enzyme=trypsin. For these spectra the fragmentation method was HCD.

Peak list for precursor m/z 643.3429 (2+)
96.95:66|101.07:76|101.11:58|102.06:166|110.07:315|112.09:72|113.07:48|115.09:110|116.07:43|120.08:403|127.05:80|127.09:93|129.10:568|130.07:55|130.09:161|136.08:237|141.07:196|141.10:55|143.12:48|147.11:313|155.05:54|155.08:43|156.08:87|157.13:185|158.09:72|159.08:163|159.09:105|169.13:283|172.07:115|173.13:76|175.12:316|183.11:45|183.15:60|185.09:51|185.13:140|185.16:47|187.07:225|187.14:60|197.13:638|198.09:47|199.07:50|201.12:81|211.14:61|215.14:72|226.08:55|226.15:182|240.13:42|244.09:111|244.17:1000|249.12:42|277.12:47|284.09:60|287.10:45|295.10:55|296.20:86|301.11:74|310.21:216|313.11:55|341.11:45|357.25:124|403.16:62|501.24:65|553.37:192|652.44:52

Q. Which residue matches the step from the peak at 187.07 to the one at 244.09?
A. Spacing 57.02 -> glycine (G), residue mass 57.02.

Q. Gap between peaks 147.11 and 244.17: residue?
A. The residue matching the gap of 97.06 is proline (P), residue mass 97.05.

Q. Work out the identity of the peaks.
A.
147.11  y(1)+ +K
244.17  y(2)+ +P
357.25  y(3)+ +I
553.37  y(5)+ +PV
652.44  y(6)+ +V
187.07  b(2)+ +AD
244.09  b(3)+ +G
129.10  y(1)-H2O+
130.09  y(1)-NH3+
226.15  y(2)-H2O+
226.08  b(3)-H2O+
341.11  b(4)-NH3+
159.08  a(2)+
287.10  int DGN
296.20  int VPV
301.11  int GNE
310.21  int PVI
101.11  imm(K)
102.06  imm(E)
120.08  imm(F)

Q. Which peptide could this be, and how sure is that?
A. ADGNEFVPVIPK - secure, 99%

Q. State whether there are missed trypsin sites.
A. Missed sites: 0.

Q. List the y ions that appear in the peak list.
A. y1, y2, y3, y5 and y6.